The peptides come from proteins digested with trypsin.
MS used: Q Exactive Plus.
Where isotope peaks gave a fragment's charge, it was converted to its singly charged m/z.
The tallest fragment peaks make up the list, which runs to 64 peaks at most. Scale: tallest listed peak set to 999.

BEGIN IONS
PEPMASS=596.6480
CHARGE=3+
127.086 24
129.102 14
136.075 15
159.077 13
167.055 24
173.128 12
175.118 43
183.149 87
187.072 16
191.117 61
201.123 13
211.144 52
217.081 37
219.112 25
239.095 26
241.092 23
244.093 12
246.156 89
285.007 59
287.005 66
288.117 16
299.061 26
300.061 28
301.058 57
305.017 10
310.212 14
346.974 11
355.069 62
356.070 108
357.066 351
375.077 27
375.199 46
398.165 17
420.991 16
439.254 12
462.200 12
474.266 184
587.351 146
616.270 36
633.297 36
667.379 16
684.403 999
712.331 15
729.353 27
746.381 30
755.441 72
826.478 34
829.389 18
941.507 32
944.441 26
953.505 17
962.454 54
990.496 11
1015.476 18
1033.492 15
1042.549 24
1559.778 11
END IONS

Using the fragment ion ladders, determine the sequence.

Precursor at m/z 596.6480 and 3+, hence neutral mass 1786.922 Da.

y ladder, starting at 19.018 for water plus a proton, read from the C-terminus:
y1 175.118: +156.100 = R
y2 246.156: +71.038 = A
y3 375.199: +129.043 = E
y4 474.266: +99.067 = V
y5 587.351: +113.085 = L/I
y6 684.403: +97.052 = P
y7 755.441: +71.038 = A
y8 826.478: +71.037 = A
y9 941.507: +115.029 = D
y10 1042.549: +101.042 = T
Intact peptide (MH+) less the final y ion: 745.38 = a gap, left open

b series, reading in from the N-terminus, initial value a proton (1.007):
b2 219.112: +218.105 = maybe A + F; order not shown
b4 462.200: +243.088 = maybe D + Q, or E + N, or G + W; order not shown
b5 633.297: +171.097 = K(+43.01)
b6 746.381: +113.084 = L/I
b8 962.454: +216.073 = maybe D + T, or E + S; order not shown
b9 1033.492: +71.038 = A

Putting the steps together: {218.105}{243.088}K[Carbamyl]LTDAAPLVEAR. This is not a full sequence. Leu and Ile weigh the same, so both are written L.

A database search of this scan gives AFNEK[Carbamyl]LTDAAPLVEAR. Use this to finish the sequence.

AF weighs 218.106, for the gap of 218.105.
NE weighs 243.086, for the gap of 243.088.
Calculated mass 1786.921 Da; observed 1786.922 Da.

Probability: 90%
Fragment annotation: internal-DA-CO at 159.077 | y1 at 175.118 | internal-PL-CO at 183.149 | internal-DA at 187.072 | a2 at 191.117 | internal-PL at 211.144 | internal-TD at 217.081 | b2 at 219.112 | internal-NE at 244.093 | y2 at 246.156 | internal-TDA at 288.117 | internal-PLV at 310.212 | y3 at 375.199 | internal-PLVE at 439.254 | b4 at 462.200 | y4 at 474.266 | y5 at 587.351 | b5-NH3 at 616.270 | b5 at 633.297 | y6-NH3 at 667.379 | y6 at 684.403 | b6-NH3 at 729.353 | b6 at 746.381 | y7 at 755.441 | y8 at 826.478 | y9 at 941.507 | b8-H2O at 944.441 | b8 at 962.454 | b9-H2O at 1015.476 | b9 at 1033.492 | y10 at 1042.549